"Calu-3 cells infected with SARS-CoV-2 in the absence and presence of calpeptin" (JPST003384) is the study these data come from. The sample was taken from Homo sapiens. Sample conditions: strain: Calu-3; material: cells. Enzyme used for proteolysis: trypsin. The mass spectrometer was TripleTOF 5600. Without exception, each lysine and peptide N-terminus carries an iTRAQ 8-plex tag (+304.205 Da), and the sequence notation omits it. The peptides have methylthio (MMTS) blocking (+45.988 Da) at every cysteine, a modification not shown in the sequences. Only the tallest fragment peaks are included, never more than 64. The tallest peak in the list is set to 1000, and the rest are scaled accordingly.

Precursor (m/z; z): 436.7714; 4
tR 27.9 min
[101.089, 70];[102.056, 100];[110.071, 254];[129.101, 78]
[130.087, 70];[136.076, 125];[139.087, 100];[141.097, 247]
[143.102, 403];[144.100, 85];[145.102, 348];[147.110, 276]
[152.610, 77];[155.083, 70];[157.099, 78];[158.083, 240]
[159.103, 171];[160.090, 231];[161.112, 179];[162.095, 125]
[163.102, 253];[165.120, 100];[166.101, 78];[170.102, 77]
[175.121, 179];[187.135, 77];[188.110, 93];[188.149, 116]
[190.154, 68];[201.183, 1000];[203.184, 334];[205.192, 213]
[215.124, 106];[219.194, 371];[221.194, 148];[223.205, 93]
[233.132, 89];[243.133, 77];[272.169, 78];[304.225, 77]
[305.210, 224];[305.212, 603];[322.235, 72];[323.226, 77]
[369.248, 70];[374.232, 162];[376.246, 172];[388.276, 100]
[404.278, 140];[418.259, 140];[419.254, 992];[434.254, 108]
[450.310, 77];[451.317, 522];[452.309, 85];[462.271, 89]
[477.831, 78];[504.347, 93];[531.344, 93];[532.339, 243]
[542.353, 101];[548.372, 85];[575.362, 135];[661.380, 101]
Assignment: NLEEAKK (prob. 98%)
Monoisotopic mass: 1743.0659 Da
Precursor error: -5.4 ppm
Backbone bonds with an ion: 5 of 6
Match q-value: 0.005
Measured neutral mass: 1743.056 Da
Annotated peaks:
- 451.317: y1
- 477.831: y3++
- 542.353: y4++
- 419.254: b1
- 532.339: b2
- 661.380: b3
- 504.347: a2
- 102.056: imm E
- 305.212: cleaved tag